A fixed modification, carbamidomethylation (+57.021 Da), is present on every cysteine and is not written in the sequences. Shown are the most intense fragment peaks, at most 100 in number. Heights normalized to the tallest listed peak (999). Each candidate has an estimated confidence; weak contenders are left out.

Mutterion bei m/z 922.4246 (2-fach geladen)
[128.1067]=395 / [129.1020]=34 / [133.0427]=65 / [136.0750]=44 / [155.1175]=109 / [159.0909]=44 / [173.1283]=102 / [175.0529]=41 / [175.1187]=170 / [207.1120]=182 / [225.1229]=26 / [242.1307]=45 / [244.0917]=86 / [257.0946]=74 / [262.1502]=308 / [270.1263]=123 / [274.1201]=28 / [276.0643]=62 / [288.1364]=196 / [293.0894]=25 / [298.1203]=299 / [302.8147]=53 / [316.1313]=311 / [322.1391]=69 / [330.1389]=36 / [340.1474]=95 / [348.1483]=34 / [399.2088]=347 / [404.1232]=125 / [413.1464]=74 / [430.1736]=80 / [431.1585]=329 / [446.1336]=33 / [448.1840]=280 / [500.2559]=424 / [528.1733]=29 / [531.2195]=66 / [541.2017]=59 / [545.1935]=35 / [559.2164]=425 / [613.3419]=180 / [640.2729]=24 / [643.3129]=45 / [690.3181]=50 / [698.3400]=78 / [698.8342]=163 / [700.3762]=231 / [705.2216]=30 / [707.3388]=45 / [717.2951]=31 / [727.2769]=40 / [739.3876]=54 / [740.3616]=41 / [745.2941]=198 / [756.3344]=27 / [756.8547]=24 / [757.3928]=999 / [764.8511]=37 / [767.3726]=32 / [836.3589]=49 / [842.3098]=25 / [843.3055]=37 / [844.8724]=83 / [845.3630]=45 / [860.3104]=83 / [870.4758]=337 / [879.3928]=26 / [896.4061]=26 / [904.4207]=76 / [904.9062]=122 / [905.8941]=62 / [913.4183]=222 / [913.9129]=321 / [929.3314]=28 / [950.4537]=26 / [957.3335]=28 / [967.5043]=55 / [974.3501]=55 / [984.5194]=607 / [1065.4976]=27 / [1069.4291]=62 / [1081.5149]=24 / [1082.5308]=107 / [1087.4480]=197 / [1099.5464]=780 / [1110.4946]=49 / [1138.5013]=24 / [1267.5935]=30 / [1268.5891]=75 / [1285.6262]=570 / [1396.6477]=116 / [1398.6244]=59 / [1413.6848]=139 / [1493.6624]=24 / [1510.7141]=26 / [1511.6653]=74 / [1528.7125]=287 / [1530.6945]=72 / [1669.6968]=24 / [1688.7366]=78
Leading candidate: (ac)-ICDQWDNLGSLTHSR - 65%
Ion assignments:
ion	m/z
a1	128.1067
immonium C(cam)	133.0427
immonium W	159.0909
y1	175.1187
internal DQ	244.0917
y2	262.1502
internal CD	276.0643
a2	288.1364
b2-18	298.1203
b2	316.1313
y3	399.2088
internal CDQ	404.1232
b3-18	413.1464
internal DQW	430.1736
b3	431.1585
y4	500.2559
a4	531.2195
b4-18	541.2017
internal DQWD	545.1935
b4	559.2164
y5	613.3419
y11^2	643.3129
y12-18^2	698.3400
y12-17^2	698.8342
y6	700.3762
y12^2	707.3388
a5	717.2951
y7-18	739.3876
y7-17	740.3616
b5	745.2941
y7	757.3928
y13^2	764.8511
y14-17^2	836.3589
b6-18	842.3098
y14^2	844.8724
y8	870.4758
p-18^2	913.4183
p-17^2	913.9129
b7-17	957.3335
y9	984.5194
b8-18	1069.4291
b8	1087.4480
y10	1099.5464
y11-17	1268.5891
y11	1285.6262
y12-17	1396.6477
y12	1413.6848
y13	1528.7125
y14	1688.7366

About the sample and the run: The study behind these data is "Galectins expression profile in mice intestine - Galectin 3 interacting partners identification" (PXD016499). The analysed material came from Mus musculus. Cleaved with trypsin. MS/MS fragmentation: HCD.